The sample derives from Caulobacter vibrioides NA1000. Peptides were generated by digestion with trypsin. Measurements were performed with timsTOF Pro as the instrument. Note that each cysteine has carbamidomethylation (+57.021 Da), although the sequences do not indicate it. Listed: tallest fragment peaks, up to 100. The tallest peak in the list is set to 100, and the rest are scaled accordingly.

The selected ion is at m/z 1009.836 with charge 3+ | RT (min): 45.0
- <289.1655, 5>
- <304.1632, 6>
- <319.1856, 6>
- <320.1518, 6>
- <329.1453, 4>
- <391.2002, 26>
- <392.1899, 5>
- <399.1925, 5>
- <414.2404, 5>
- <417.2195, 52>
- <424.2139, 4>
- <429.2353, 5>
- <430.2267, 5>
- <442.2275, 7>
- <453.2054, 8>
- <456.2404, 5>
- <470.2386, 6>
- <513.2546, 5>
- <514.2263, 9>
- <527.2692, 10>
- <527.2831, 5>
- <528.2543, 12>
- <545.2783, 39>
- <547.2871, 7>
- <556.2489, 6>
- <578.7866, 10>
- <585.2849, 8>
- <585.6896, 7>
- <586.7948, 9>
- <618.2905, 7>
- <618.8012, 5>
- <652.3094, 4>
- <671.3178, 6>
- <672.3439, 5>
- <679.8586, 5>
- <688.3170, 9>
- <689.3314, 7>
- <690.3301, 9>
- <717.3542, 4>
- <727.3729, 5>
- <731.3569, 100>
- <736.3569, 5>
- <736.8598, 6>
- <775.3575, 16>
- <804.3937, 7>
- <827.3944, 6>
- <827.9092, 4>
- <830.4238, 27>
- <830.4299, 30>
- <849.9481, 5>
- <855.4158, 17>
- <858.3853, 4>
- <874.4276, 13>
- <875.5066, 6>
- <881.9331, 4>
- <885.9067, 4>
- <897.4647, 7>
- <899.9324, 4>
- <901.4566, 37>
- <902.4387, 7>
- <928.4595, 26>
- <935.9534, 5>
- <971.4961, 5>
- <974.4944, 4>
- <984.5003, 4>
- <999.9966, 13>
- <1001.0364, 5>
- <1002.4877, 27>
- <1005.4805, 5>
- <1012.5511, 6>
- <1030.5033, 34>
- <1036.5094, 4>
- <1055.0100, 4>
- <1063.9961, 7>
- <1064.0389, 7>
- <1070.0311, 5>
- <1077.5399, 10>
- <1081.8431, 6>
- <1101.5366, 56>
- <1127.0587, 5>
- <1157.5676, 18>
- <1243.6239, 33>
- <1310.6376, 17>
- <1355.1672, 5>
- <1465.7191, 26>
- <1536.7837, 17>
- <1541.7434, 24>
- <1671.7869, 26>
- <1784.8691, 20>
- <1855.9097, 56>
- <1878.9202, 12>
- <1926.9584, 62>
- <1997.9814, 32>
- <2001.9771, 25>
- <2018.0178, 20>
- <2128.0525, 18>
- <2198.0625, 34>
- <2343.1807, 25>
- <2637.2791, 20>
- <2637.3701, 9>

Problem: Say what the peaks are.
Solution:
y2	289.17
y3	417.22
y4	545.28
y5	731.36
y6	830.42
y7	901.46
y8	1030.50
y9	1101.54
y10 2+	586.79
y11	1243.62
y20 2+	1077.54
y21 2+	1127.06
y25	2637.28
b4	391.20
b7	688.32
b8	775.36
b9	874.43
b10	1002.49
b17	1671.79
b18	1784.87
b19	1855.91
b20	1926.96
b21	1997.98
b23	2198.06
y4-H2O	527.27
y4-NH3	528.25
y25-NH3 2+	1310.64
b5-H2O	470.24
a10	974.49
int(QAE)	329.15
int(QAEL)	442.23

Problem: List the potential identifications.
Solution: TAFAPEASVQGVNAQAELAAAEAVWQQNR, confident